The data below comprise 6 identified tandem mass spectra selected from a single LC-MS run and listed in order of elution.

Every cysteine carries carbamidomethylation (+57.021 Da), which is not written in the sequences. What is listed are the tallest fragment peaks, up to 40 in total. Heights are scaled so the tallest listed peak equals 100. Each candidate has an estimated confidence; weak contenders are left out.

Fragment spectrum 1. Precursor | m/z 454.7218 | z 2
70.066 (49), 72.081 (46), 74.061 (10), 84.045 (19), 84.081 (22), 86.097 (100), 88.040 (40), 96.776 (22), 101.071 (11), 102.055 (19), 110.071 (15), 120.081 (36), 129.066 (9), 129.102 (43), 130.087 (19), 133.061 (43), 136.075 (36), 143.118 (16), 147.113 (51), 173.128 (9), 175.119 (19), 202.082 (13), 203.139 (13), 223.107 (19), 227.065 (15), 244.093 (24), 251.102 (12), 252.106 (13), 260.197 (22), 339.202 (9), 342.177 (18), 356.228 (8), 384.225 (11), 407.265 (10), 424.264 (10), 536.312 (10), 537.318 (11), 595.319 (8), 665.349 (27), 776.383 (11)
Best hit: DQEEFLK, 99%
Chemical formula: C40H61N9O15; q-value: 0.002; Order taken from the database: D1-Q2
Marked peaks:
70.066 49 unassigned
72.081 46 unassigned
74.061 10 unassigned
84.045 19 immonium E-H2O
84.081 22 immonium K-NH3
86.097 100 immonium L/I
88.040 40 a1
96.776 22 unassigned
101.071 11 immonium Q
102.055 19 immonium E
110.071 15 unassigned
120.081 36 immonium F
129.066 9 unassigned
129.102 43 y1-H2O
130.087 19 y1-NH3
133.061 43 unassigned
136.075 36 unassigned
143.118 16 unassigned
147.113 51 y1
173.128 9 unassigned
175.119 19 unassigned
202.082 13 unassigned
203.139 13 unassigned
223.107 19 unassigned
227.065 15 b2-NH3
244.093 24 b2
251.102 12 unassigned
252.106 13 unassigned
260.197 22 y2
339.202 9 unassigned
342.177 18 unassigned
356.228 8 unassigned
384.225 11 unassigned
407.265 10 y3
424.264 10 unassigned
536.312 10 y4
537.318 11 unassigned
595.319 8 unassigned
665.349 27 y5
776.383 11 y6-NH3

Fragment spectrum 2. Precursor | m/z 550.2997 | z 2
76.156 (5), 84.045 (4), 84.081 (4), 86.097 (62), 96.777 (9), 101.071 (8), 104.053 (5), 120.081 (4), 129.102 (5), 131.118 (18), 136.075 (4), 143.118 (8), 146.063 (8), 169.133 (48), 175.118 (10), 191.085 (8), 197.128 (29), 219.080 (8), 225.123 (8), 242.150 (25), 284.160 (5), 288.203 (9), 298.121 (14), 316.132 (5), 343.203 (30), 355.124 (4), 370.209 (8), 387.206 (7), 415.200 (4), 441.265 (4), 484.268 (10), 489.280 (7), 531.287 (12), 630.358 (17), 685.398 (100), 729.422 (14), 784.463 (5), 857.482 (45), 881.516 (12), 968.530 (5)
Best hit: MSPVPVSVQR, 99%
Chemical formula: C47H82N14O14S; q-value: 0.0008; Order taken from the database: M1-S2, P5-V6, S7-Q9
Marked peaks:
76.156 5 unassigned
84.045 4 immonium Q-NH3
84.081 4 unassigned
86.097 62 unassigned
96.777 9 unassigned
101.071 8 immonium Q
104.053 5 immonium M
120.081 4 unassigned
129.102 5 unassigned
131.118 18 unassigned
136.075 4 unassigned
143.118 8 unassigned
146.063 8 unassigned
169.133 48 unassigned
175.118 10 y1
191.085 8 a2
197.128 29 unassigned
219.080 8 b2
225.123 8 unassigned
242.150 25 unassigned
284.160 5 internal SPV
288.203 9 unassigned
298.121 14 b3-H2O
316.132 5 b3
343.203 30 y6^2+
355.124 4 unassigned
370.209 8 unassigned
387.206 7 a4
415.200 4 b4
441.265 4 y8^2+
484.268 10 unassigned
489.280 7 y4
531.287 12 unassigned
630.358 17 unassigned
685.398 100 y6
729.422 14 unassigned
784.463 5 y7
857.482 45 unassigned
881.516 12 y8
968.530 5 unassigned
Looks chimeric with: IQQVVNELR, charge 2, m/z 549.82; its peaks: b2 242.150, y2 288.203, b3 370.209, y4 531.287, y5 630.358, y6 729.422, y7 857.482

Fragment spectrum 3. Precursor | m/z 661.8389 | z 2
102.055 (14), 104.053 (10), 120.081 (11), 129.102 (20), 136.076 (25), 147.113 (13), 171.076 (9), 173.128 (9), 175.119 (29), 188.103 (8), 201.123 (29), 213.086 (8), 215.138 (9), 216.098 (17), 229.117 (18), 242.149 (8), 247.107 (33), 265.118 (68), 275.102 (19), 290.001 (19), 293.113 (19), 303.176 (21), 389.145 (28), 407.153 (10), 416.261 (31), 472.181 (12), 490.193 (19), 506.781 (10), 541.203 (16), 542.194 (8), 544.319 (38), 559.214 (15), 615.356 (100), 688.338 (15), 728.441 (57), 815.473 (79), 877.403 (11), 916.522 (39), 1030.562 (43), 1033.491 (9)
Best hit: EYNTSLAQLQR, 99%
Chemical formula: C56H91N17O20; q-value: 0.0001; Order taken from the database: E1-Y2
Marked peaks:
102.055 14 a1
104.053 10 unassigned
120.081 11 unassigned
129.102 20 unassigned
136.076 25 immonium Y
147.113 13 unassigned
171.076 9 unassigned
173.128 9 internal SL-CO
175.119 29 y1
188.103 8 internal NT-CO
201.123 29 internal SL
213.086 8 unassigned
215.138 9 unassigned
216.098 17 internal NT
229.117 18 unassigned
242.149 8 internal QL
247.107 33 unassigned
265.118 68 a2
275.102 19 b2-H2O
290.001 19 unassigned
293.113 19 b2
303.176 21 y2
389.145 28 b3-H2O
407.153 10 b3
416.261 31 y3
472.181 12 unassigned
490.193 19 b4-H2O
506.781 10 y9-H2O^2+
541.203 16 unassigned
542.194 8 unassigned
544.319 38 y4
559.214 15 unassigned
615.356 100 y5
688.338 15 unassigned
728.441 57 y6
815.473 79 y7
877.403 11 unassigned
916.522 39 y8
1030.562 43 y9
1033.491 9 unassigned

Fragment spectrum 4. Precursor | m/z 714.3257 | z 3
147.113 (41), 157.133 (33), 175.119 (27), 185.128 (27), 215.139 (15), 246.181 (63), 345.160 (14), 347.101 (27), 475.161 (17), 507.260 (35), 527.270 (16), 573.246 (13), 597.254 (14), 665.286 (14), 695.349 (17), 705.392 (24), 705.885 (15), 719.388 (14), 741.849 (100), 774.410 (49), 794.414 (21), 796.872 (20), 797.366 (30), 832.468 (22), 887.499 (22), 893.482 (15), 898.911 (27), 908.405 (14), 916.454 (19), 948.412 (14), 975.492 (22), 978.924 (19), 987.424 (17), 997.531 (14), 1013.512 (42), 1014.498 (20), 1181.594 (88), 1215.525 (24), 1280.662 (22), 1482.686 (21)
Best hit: LACGEQPAVDLNCWSHQR, 90%
Chemical formula: C89H137N29O29S2; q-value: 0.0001; Order taken from the database: L1-A2, G4-Q6, P7-V9, D10-L11, N12-W14, S15-Q17
Marked peaks:
147.113 41 unassigned
157.133 33 a2
175.119 27 y1
185.128 27 b2
215.139 15 unassigned
246.181 63 unassigned
345.160 14 b3
347.101 27 internal CGE
475.161 17 internal CGEQ
507.260 35 unassigned
527.270 16 y4
573.246 13 unassigned
597.254 14 unassigned
665.286 14 unassigned
695.349 17 unassigned
705.392 24 unassigned
705.885 15 unassigned
719.388 14 unassigned
741.849 100 y12^2+
774.410 49 unassigned
794.414 21 unassigned
796.872 20 y13-H2O^2+
797.366 30 y13-NH3^2+
832.468 22 unassigned
887.499 22 unassigned
893.482 15 unassigned
898.911 27 y15^2+
908.405 14 unassigned
916.454 19 unassigned
948.412 14 unassigned
975.492 22 unassigned
978.924 19 y16^2+
987.424 17 y7
997.531 14 unassigned
1013.512 42 unassigned
1014.498 20 unassigned
1181.594 88 unassigned
1215.525 24 y9
1280.662 22 unassigned
1482.686 21 y12

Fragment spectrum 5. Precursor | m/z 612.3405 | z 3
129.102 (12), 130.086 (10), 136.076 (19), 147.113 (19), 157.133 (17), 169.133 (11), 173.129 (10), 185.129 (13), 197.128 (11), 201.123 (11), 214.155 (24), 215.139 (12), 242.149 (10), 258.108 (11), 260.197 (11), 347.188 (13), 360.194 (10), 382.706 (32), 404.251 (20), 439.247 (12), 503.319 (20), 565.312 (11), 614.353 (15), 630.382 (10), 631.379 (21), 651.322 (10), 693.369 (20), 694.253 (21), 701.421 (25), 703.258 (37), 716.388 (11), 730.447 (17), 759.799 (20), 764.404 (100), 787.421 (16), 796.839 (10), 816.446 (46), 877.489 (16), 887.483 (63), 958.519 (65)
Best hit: LGHGSIQALAADAEQLLK, 99%
Chemical formula: C80H135N23O26; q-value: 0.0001; Order taken from the database: L1-I6, E14-L16
Marked peaks:
129.102 12 y1-H2O
130.086 10 y1-NH3
136.076 19 unassigned
147.113 19 y1
157.133 17 internal AL-CO
169.133 11 unassigned
173.129 10 internal SI-CO
185.129 13 internal AL
197.128 11 unassigned
201.123 11 internal SI
214.155 24 internal IQ-CO
215.139 12 unassigned
242.149 10 internal IQ
258.108 11 internal EQ
260.197 11 y2
347.188 13 b7^2+
360.194 10 unassigned
382.706 32 b8^2+
404.251 20 unassigned
439.247 12 b9^2+
503.319 20 unassigned
565.312 11 b6
614.353 15 unassigned
630.382 10 y5
631.379 21 unassigned
651.322 10 unassigned
693.369 20 b7
694.253 21 unassigned
701.421 25 y6
703.258 37 unassigned
716.388 11 unassigned
730.447 17 unassigned
759.799 20 unassigned
764.404 100 b8
787.421 16 unassigned
796.839 10 unassigned
816.446 46 y7
877.489 16 b9
887.483 63 y8
958.519 65 y9

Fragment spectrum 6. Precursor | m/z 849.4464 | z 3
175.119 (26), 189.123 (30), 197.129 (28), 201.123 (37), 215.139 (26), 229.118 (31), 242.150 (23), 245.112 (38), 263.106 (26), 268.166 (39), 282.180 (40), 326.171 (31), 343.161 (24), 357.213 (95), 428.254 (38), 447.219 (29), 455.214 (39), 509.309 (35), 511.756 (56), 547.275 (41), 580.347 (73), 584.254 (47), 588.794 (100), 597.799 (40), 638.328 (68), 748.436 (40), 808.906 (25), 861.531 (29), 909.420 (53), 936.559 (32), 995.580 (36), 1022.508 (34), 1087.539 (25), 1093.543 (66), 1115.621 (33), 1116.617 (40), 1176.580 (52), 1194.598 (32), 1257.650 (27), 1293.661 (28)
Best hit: NAHNFPLDLATVESTPVALQAPAIG, 90%
Chemical formula: C114H180N30O36; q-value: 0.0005; Order taken from the database: N1-F5, P6-D8, E13-T15, P16-Q20, P22-A23, I24-G25
Marked peaks:
175.119 26 unassigned
189.123 30 y2
197.129 28 internal PV
201.123 37 internal TV
215.139 26 unassigned
229.118 31 internal LD
242.150 23 y3-H2O
245.112 38 unassigned
263.106 26 unassigned
268.166 39 internal PVA
282.180 40 internal PAI
326.171 31 internal PLD
343.161 24 unassigned
357.213 95 y4
428.254 38 y5
447.219 29 unassigned
455.214 39 b8^2+
509.309 35 internal PVALQ
511.756 56 b9^2+
547.275 41 b10^2+
580.347 73 internal PVALQA
584.254 47 b5
588.794 100 b11-H2O^2+
597.799 40 b11^2+
638.328 68 b12-H2O^2+
748.436 40 unassigned
808.906 25 unassigned
861.531 29 unassigned
909.420 53 b8
936.559 32 y10
995.580 36 unassigned
1022.508 34 b9
1087.539 25 unassigned
1093.543 66 b10
1115.621 33 unassigned
1116.617 40 unassigned
1176.580 52 b11-H2O
1194.598 32 b11
1257.650 27 unassigned
1293.661 28 b12

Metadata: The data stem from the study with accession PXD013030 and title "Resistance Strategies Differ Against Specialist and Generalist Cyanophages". Experimental condition: organism: Synechococcus; treatment: cyanophage infection. Cleaved with trypsin. These are HCD spectra acquired on Q Exactive.